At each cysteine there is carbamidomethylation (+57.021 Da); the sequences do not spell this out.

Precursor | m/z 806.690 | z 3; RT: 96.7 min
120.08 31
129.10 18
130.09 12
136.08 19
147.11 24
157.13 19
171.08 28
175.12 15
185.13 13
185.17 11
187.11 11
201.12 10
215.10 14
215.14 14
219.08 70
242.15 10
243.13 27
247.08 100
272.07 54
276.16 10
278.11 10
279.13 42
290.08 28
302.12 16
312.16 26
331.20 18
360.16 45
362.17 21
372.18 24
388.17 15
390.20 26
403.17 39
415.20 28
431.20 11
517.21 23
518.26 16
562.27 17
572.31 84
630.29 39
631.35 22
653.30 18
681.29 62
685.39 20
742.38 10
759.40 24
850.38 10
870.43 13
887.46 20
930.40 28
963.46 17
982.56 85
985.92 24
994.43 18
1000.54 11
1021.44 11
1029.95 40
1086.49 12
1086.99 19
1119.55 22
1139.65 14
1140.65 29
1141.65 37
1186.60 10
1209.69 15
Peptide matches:
* DMLAQCESNMSELQQLQNEK, carrying a sodium ion in place of a proton (+21.982 Da) at an undetermined site (prob. 90%)
Protein: Serine/threonine-protein kinase 10 (STK10, O94804) | Position in protein: 868-887 | Protein's organism: Homo sapiens | Precursor neutral mass: 2417.048 Da
Fragment annotation: y1-H2O 129.10, y1-NH3 130.09, y1 147.11, a2 219.08, b2 247.08, y2 276.16, b3 360.16, y3 390.20, b4 431.20, y4 518.26, y5 631.35, y6-NH3 742.38, y6 759.40, y14++ 850.38, y7-NH3 870.43, y7 887.46, y15++ 930.40, y16-NH3++ 985.92, y16++ 994.43, y8 1000.54, y17-NH3++ 1021.44, y17++ 1029.95, y18++ 1086.49, y18++ iso1 1086.99

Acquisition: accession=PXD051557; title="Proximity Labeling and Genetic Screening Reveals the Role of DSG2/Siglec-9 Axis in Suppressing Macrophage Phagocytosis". The biological source of the sample is Homo sapiens. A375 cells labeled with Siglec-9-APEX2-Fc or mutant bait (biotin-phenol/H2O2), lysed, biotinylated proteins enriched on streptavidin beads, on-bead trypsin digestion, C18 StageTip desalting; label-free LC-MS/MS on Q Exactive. Sample conditions: strain: A375 melanoma cell line; material: cells; extract: streptavidin enrichment of biotinylated proteins. The peptides come from proteins digested with trypsin. MS instrument: Q Exactive | fragmentation: HCD.